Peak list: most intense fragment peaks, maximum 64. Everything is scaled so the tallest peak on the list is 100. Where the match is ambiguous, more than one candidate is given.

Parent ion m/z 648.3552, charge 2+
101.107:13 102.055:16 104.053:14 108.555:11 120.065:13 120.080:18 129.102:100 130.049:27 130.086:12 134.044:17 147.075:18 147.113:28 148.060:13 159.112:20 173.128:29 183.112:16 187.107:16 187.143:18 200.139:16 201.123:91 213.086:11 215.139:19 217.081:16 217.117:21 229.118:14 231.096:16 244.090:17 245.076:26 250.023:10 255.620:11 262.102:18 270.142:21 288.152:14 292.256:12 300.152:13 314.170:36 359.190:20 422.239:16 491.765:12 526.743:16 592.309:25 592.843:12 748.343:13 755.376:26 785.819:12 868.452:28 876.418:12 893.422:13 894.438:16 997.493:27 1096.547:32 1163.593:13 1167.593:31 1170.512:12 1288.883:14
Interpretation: KAVEIYSQMVK (very high, 99%)
Formula: C58H98N14O17S
Error: +0.3 ppm
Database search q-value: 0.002
Protein match: Extracellular solute-binding protein (GXM18_25160, A0ABX6JE70)
Position in protein: 260-270
Protein's organism: Blautia producta
Stretches of unproven order: S7-V10
Explained peaks: y1-H2O 129.102, y9 1096.547, y10 1167.593, y1 147.113, y7 868.452, y8 997.493, y6 755.376, y5 592.309, b2-NH3 183.112, b2 200.139, immonium E 102.055, immonium M 104.053, y5-NH3(2+) 288.152, AVE internal 300.152, a1 101.107, y1-NH3 130.086

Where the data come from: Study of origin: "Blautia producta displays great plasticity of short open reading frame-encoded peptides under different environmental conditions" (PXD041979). Taxon: Blautia producta ATCC 27340 = DSM 2950. Cells were lysed by freeze-thaw in guanidine buffer. Large proteins were depleted by ACN precipitation with NaCl/TFA (acidic) or TEAB (basic). Samples were trypsin-digested for bottom-up C18 nanoLC-MS/MS (Q Exactive Plus, DDA HCD) or run intact by top-down C4 LC-FAIMS-MS/MS (Orbitrap Fusion Lumos). The enzyme used for digestion was trypsin. MS2 fragmentation method: HCD.